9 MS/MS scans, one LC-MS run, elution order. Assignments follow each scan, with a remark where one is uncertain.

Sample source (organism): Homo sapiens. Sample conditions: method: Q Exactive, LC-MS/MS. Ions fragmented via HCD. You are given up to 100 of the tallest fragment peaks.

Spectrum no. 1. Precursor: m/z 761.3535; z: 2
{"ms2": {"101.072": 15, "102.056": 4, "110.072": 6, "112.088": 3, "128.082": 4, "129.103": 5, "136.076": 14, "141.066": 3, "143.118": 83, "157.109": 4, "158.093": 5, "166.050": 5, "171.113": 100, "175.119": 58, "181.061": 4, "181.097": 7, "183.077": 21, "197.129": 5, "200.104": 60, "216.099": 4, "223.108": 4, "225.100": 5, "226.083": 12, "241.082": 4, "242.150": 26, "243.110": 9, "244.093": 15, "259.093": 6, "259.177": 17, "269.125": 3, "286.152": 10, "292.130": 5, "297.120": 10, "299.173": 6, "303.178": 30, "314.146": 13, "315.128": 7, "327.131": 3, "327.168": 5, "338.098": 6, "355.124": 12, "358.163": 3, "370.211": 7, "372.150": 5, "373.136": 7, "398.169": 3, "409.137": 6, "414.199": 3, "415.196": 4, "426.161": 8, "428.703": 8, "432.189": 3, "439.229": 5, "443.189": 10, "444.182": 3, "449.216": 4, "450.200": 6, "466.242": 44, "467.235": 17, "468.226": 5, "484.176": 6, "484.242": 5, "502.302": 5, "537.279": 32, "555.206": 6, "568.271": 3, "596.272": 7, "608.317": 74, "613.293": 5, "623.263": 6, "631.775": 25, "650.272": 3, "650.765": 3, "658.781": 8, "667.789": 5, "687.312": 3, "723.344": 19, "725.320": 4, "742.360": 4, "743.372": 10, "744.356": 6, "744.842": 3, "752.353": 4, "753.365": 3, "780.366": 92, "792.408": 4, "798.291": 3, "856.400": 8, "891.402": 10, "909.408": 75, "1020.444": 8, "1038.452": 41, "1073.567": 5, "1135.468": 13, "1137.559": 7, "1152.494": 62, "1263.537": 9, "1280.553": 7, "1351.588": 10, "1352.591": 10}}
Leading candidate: AVAQNEEGDAAYQR
How sure: 0.99
Labelled peaks:
imm Q: 101.072
imm E: 102.056
imm R-NH3: 112.088
imm Y: 136.076
a2+: 143.118
y1-H2O+: 157.109
y1-NH3+: 158.093
b2+: 171.113
y1+: 175.119
int. AQ: 200.104
int. NE-CO: 216.099
int. NE-H2O: 226.083
int. EE-H2O: 241.082
b3+: 242.150
int. QN: 243.110
int. NE: 244.093
int. EE: 259.093
y2-NH3+: 286.152
int. YQ: 292.130
int. VAQ: 299.173
y2+: 303.178
int. AQN: 314.146
int. GDAA: 315.128
int. NEE-H2O: 355.124
b4+: 370.211
int. QNE: 372.150
int. NEE: 373.136
int. AQNE: 443.189
y3-NH3+: 449.216
y3+: 466.242
y4+: 537.279
b6-NH3+: 596.272
y5+: 608.317
b6+: 613.293
y11-H2O++: 631.775
y12-NH3++: 667.789
y6+: 723.344
prec-H2O++: 752.353
y7+: 780.366
y8-H2O+: 891.402
y8+: 909.408
y9-H2O+: 1020.444
y9+: 1038.452
y10-NH3+: 1135.468
y10+: 1152.494
y11-NH3+: 1263.537
y11+: 1280.553
y12+: 1351.588
y12+ iso1: 1352.591

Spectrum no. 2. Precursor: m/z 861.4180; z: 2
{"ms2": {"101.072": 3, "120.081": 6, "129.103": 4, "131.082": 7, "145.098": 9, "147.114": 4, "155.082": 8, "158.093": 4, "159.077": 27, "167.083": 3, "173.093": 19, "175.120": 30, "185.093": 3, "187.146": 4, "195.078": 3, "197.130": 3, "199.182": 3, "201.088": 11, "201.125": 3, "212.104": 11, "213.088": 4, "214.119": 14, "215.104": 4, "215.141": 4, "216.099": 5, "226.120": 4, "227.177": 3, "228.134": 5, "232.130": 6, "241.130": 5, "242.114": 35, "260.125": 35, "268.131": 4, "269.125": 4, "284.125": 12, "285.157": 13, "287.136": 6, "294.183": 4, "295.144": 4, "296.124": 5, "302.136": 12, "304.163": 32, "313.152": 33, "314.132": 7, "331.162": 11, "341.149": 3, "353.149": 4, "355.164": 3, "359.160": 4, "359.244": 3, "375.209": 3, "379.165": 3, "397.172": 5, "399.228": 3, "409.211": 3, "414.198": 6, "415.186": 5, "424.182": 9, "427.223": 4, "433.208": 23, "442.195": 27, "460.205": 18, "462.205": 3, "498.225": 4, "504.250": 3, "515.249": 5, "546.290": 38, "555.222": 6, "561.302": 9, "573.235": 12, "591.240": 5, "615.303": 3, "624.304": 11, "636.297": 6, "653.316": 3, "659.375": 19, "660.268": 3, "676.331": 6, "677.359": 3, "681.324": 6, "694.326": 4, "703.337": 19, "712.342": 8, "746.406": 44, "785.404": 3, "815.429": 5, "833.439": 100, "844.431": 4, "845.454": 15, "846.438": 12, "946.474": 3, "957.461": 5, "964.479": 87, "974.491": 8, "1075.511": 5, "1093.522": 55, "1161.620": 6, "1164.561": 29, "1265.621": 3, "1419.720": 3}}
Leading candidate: [+42.0106]-QKTGTAEMSSILEER
How sure: 0.90
Labelled peaks:
imm Q: 101.072
int. TG-CO: 131.082
int. TA-CO: 145.098
int. TA-H2O: 155.082
y1-NH3+: 158.093
int. TG: 159.077
int. TA: 173.093
y1+: 175.120
int. IL-CO: 199.182
int. AE: 201.088
int. SI: 201.125
int. IL: 227.177
int. TGT-H2O: 242.114
int. TGT: 260.125
int. TAE-H2O: 284.125
y2-NH3+: 287.136
int. TAE: 302.136
y2+: 304.163
int. TGTA: 331.162
int. GTAE: 359.160
y3+: 433.208
y4+: 546.290
y11-H2O++: 624.304
y5+: 659.375
y13-H2O++: 703.337
y13++: 712.342
y6+: 746.406
y7-H2O+: 815.429
y7+: 833.439
y8-H2O+: 946.474
y8+: 964.479
y9-H2O+: 1075.511
y9+: 1093.522
y10+: 1164.561

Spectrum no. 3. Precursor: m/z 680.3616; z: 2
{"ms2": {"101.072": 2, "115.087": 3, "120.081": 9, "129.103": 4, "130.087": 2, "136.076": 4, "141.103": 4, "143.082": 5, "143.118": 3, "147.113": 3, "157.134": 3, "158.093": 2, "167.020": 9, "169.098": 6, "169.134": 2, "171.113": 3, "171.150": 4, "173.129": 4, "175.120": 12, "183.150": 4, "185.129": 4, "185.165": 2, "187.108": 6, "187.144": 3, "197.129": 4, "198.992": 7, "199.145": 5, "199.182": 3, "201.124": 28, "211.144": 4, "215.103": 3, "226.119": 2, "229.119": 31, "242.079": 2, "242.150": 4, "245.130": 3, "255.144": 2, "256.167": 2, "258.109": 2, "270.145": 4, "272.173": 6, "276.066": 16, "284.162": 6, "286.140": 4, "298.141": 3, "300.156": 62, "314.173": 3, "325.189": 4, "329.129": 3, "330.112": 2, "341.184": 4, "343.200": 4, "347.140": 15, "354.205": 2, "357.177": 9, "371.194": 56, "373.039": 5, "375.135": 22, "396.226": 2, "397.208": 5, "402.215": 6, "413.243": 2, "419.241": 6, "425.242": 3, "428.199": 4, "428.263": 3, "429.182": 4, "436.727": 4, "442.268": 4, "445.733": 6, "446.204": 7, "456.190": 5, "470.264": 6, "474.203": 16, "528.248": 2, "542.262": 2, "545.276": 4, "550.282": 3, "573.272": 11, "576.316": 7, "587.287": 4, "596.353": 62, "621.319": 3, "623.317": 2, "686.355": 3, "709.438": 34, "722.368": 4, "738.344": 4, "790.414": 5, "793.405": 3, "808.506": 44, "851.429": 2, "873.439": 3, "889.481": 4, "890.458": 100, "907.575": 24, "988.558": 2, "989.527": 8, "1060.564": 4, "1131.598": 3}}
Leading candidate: DIAAVPATAMPFR
How sure: 0.98
Labelled peaks:
int. AA-CO: 115.087
imm F: 120.081
int. PA-CO: 141.103
int. AA: 143.082
int. AV-CO: 143.118
int. IA-CO: 157.134
y1-NH3+: 158.093
int. PA: 169.098
int. VP-CO: 169.134
int. AV: 171.113
y1+: 175.120
int. IA: 185.129
int. VP: 197.129
a2+: 201.124
b2+: 229.119
int. AAV: 242.150
int. PF: 245.130
int. IAA: 256.167
int. PAT: 270.145
b3+: 300.156
int. PATA: 341.184
a4+: 343.200
b4+: 371.194
y7++: 397.208
y3-NH3+: 402.215
y3+: 419.241
y8-H2O++: 436.727
a5+: 442.268
y8++: 445.733
b5+: 470.264
y4+: 550.282
y5+: 621.319
y6+: 722.368
y7+: 793.405
y8-NH3+: 873.439
y8+: 890.458
y9+: 989.527
y10+: 1060.564
y11+: 1131.598

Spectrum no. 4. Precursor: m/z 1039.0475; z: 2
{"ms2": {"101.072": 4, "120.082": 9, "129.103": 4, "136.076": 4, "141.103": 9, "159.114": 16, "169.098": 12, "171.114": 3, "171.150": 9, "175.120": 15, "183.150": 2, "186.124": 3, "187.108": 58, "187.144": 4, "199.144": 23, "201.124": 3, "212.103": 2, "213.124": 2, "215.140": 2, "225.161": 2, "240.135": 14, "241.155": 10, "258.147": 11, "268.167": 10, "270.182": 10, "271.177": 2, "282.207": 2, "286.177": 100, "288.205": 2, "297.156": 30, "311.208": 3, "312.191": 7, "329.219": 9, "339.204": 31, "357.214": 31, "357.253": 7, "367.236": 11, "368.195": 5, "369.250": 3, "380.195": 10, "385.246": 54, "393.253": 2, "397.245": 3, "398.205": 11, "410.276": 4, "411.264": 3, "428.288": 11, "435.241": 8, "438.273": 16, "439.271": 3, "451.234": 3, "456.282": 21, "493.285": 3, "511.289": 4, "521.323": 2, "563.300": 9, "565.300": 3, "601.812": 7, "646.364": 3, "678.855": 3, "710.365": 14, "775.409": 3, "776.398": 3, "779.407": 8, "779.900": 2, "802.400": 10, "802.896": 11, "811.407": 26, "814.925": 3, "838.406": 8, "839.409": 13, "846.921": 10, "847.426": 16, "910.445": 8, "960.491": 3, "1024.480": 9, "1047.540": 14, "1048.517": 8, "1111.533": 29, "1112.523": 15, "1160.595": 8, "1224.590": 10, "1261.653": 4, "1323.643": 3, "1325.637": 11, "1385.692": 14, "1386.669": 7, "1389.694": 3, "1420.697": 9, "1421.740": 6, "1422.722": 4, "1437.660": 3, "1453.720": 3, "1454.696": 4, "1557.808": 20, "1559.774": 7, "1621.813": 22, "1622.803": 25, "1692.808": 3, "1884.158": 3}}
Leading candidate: SVVVAPAQTLSNAEFQM[+15.9949]LR
How sure: 0.99
Labelled peaks:
imm Q: 101.072
imm F: 120.082
a2+: 159.114
b2-H2O+: 169.098
int. VA: 171.114
int. VV-CO: 171.150
y1+: 175.120
b2+: 187.108
int. TL-CO: 187.144
int. VV: 199.144
int. LS: 201.124
int. TL: 215.140
int. APA: 240.135
b3-H2O+: 268.167
int. VVA: 270.182
y2-NH3+: 271.177
b3+: 286.177
y2+: 288.205
int. PAQ: 297.156
int. VAPA: 339.204
a4+: 357.253
b4-H2O+: 367.236
int. APAQ: 368.195
int. VVVA: 369.250
b4+: 385.246
int. PAQT: 398.205
a5+: 428.288
y3+: 435.241
b5-H2O+: 438.273
b5+: 456.282
int. PAQTL: 511.289
y4+: 563.300
y5-CH4SO+: 646.364
y5+: 710.365
y6-CH4SO+: 775.409
y14-CH4SO++: 779.407
y14-H2O++: 802.400
y14-NH3++: 802.896
y14++: 811.407
y15-CH4SO++: 814.925
y15-NH3++: 838.406
y6+: 839.409
y15++: 846.921
y15++ iso1: 847.426
y7+: 910.445
y8-CH4SO+: 960.491
y8+: 1024.480
y9+: 1111.533
y10+: 1224.590
y11-CH4SO+: 1261.653
y11+: 1325.637
y12+: 1453.720
y14-CH4SO+: 1557.808
y14+: 1621.813
y14+ iso1: 1622.803

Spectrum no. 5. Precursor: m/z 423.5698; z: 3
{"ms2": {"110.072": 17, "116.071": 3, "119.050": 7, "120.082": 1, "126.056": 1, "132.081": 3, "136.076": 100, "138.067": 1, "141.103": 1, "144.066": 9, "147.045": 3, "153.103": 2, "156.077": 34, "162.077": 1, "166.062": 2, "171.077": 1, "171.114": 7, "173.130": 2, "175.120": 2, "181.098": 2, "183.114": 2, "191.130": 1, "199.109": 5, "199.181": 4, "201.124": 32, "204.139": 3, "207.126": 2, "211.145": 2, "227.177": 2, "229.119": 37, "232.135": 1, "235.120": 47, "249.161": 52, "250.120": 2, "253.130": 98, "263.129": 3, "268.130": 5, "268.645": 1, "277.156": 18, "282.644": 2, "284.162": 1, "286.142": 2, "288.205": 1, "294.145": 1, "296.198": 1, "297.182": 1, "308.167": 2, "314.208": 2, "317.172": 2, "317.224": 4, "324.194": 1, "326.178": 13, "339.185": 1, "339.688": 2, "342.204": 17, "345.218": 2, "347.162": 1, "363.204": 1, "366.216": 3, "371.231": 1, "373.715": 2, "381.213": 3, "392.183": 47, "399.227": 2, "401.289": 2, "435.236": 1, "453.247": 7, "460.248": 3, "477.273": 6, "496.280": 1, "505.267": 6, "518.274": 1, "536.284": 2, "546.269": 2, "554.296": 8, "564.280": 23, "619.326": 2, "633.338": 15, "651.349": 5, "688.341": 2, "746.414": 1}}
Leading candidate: YIDLLPTSLPH
How sure: 0.50
Lower-ranked matches: YIDLIPTSLPH (prob. 0.50)
I/L variants: identical fragment masses.
Labelled peaks (best match):
imm H: 110.072
imm Y: 136.076
y1-H2O+: 138.067
y1+: 156.077
int. PT-CO: 171.114
int. SL-CO: 173.130
int. PT-H2O: 181.098
int. SL-H2O: 183.114
int. PT: 199.109
int. LL-CO: 199.181
int. SL: 201.124
int. LP: 211.145
int. LL: 227.177
int. ID: 229.119
y2-H2O+: 235.120
a2+: 249.161
y2+: 253.130
int. PTS-H2O: 268.130
y5-H2O++: 268.645
b2+: 277.156
int. PTS: 286.142
y6-H2O++: 317.172
y6++: 326.178
int. IDL: 342.204
y3+: 366.216
y7-H2O++: 373.715
b3+: 392.183
int. LPTS: 399.227
y4-H2O+: 435.236
y4+: 453.247
a4+: 477.273
int. PTSLP: 496.280
b4+: 505.267
y5-H2O+: 536.284
y5+: 554.296
y6-H2O+: 633.338
y6+: 651.349

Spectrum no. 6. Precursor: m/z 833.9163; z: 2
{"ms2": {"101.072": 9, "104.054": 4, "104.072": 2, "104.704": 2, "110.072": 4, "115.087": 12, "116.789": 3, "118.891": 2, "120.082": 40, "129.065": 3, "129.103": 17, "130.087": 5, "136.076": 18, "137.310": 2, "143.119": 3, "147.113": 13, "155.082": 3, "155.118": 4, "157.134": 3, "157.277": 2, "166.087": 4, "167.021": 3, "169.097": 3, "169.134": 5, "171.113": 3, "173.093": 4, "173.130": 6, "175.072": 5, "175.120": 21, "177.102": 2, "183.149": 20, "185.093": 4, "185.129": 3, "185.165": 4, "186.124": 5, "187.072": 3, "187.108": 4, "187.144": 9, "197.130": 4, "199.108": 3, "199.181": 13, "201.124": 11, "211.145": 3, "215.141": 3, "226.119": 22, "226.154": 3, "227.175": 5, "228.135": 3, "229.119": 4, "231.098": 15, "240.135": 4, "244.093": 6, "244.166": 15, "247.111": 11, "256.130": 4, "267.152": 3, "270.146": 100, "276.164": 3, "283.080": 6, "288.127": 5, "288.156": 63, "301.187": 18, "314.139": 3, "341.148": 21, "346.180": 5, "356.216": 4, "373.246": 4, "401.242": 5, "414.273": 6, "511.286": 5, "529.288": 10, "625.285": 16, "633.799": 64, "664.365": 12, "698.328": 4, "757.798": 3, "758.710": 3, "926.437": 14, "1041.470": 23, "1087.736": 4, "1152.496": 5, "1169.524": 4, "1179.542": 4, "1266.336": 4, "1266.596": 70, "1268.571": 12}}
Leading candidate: SSLLPQDMMSYIGPK
How sure: 0.99
Labelled peaks:
imm Q: 101.072
imm M: 104.054
y1-H2O+: 129.103
y1-NH3+: 130.087
imm Y: 136.076
int. IG-CO: 143.119
y1+: 147.113
int. GP: 155.082
int. IG: 171.113
int. SL-CO: 173.130
b2+: 175.072
int. LP-CO: 183.149
int. LL-CO: 199.181
int. SL: 201.124
int. LP: 211.145
int. PQ: 226.119
y2-H2O+: 226.154
int. LL: 227.175
int. QD: 244.093
y2+: 244.166
b3-H2O+: 270.146
b3+: 288.156
y3+: 301.187
int. PQD: 341.148
a4+: 373.246
b4+: 401.242
y4+: 414.273
y11-NH3++: 625.285
y11++: 633.799
y6+: 664.365
y8+: 926.437
y9+: 1041.470
y10-NH3+: 1152.496
y10+: 1169.524
y11+: 1266.596

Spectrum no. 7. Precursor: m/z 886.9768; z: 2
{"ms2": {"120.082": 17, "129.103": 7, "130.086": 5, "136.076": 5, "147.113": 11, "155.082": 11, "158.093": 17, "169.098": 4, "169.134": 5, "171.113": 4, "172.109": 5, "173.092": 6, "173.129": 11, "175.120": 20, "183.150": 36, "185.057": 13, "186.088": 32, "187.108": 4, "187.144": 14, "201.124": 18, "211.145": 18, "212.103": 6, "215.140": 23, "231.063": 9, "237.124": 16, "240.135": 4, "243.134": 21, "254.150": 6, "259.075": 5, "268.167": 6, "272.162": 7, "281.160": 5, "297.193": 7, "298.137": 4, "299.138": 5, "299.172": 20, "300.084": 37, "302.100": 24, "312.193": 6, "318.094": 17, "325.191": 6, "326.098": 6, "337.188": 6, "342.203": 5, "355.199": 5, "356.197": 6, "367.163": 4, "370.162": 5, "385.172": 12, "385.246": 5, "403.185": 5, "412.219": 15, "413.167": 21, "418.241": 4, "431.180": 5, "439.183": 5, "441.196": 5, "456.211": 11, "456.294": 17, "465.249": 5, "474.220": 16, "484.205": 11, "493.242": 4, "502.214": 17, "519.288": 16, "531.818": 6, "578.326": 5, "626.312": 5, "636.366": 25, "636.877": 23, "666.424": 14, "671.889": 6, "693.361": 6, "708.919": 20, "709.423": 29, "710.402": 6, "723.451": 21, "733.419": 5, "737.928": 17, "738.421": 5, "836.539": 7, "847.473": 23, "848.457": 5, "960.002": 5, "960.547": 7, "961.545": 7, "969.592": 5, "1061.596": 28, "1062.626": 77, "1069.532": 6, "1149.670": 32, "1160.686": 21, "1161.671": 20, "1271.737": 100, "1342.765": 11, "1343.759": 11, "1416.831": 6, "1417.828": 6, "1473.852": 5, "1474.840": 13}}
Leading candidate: N[+0.9840]DSLAPITLNTITAATR
How sure: 0.99
Labelled peaks:
y1-NH3+: 158.093
y1+: 175.120
b2+: 231.063
int. SLA-H2O: 254.150
int. SLA: 272.162
b3-H2O+: 300.084
int. PIT: 312.193
b3+: 318.094
a4+: 403.185
b4-H2O+: 413.167
y4+: 418.241
b4+: 431.180
a5+: 474.220
b5-H2O+: 484.205
b5+: 502.214
y5+: 519.288
y12++: 636.366
y13++: 671.889
y7+: 733.419
y8+: 847.473
y9+: 960.547
y9+ iso1: 961.545
y10+: 1061.596
y12+: 1271.737
y13+: 1342.765
y13+ iso1: 1343.759

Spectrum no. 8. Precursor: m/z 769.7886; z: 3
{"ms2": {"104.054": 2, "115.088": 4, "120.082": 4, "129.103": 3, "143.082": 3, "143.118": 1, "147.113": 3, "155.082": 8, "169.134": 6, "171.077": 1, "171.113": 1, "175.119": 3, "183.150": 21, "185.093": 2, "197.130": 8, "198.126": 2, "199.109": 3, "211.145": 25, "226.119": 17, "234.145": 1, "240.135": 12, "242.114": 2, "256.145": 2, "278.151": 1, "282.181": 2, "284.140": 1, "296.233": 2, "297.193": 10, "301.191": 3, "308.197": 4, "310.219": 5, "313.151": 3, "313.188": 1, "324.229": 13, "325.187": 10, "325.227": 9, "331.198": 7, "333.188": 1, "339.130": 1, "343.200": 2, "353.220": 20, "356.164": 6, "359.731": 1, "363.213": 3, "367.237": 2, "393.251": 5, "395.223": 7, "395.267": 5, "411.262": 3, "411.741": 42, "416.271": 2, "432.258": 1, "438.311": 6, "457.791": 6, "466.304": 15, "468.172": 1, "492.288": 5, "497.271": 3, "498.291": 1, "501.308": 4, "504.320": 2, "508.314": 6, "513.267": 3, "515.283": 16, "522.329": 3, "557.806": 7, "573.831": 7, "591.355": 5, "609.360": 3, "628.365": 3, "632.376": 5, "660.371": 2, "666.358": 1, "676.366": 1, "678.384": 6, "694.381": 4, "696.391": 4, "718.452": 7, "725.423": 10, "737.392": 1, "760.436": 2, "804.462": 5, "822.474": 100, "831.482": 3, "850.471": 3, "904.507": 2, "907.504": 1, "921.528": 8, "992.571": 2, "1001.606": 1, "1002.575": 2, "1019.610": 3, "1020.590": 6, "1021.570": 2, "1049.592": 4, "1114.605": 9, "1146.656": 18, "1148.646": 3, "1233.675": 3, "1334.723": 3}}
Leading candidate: AAPIIPTPVLTSPGAVPPLPSPSK
How sure: 0.99
Labelled peaks:
a2+: 115.088
y1-H2O+: 129.103
b2+: 143.082
int. AV-CO: 143.118
y1+: 147.113
int. PG: 155.082
int. PV-CO: 169.134
int. AV: 171.113
int. PI-CO: 183.150
int. SP: 185.093
int. PV: 197.130
int. PT: 199.109
int. PI: 211.145
int. PGA: 226.119
y2+: 234.145
b3+: 240.135
int. SPG: 242.114
int. API: 282.181
int. PPL: 308.197
int. SPGA: 313.151
y3-H2O+: 313.188
int. PII: 324.229
int. PGAV: 325.187
a4+: 325.227
y3+: 331.198
b4+: 353.220
y7++: 363.213
int. APII: 395.267
int. TPVL: 411.262
y8++: 411.741
a5+: 438.311
b5+: 466.304
y5-H2O+: 497.271
int. PVLTS: 498.291
int. PTPVL: 508.314
y5+: 515.283
int. PIIPT: 522.329
y12++: 573.831
int. PTPVLT: 609.360
y6+: 628.365
y7+: 725.423
y8-H2O+: 804.462
y8+: 822.474
y9-NH3+: 904.507
y10+: 992.571
y11+: 1049.592
y12+: 1146.656
y13+: 1233.675
y14+: 1334.723

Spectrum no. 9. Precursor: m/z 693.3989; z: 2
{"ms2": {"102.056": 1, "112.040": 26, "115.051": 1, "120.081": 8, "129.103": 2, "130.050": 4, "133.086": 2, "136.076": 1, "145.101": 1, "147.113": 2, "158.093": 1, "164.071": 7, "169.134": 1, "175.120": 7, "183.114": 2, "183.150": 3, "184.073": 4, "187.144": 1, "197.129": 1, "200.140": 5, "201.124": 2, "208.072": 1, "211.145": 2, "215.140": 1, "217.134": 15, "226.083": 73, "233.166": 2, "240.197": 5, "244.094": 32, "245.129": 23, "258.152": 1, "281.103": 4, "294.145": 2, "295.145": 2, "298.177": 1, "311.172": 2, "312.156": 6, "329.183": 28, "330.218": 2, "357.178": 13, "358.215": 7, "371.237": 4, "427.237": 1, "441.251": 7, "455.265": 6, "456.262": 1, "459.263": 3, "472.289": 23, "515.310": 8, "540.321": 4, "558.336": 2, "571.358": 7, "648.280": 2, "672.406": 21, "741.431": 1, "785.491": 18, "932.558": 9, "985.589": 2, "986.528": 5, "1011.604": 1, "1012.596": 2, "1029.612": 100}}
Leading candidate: [+42.0106]-SNIPFITVPLSR
How sure: 0.99
Labelled peaks:
a1+: 102.056
imm F: 120.081
b1+: 130.050
y1-NH3+: 158.093
int. VP-CO: 169.134
y1+: 175.120
int. TV-H2O: 183.114
int. IP-CO: 183.150
int. IT-CO: 187.144
int. VP: 197.129
int. TV: 201.124
int. IP: 211.145
int. IT: 215.140
int. PF-CO: 217.134
b2-H2O+: 226.083
b2+: 244.094
int. PF: 245.129
int. TVP: 298.177
a3+: 329.183
b3+: 357.178
int. IPF: 358.215
y4-NH3+: 455.265
int. PFIT: 459.263
y4+: 472.289
y9++: 515.310
y5+: 571.358
y6+: 672.406
y7+: 785.491
y8+: 932.558
y9-H2O+: 1011.604
y9+: 1029.612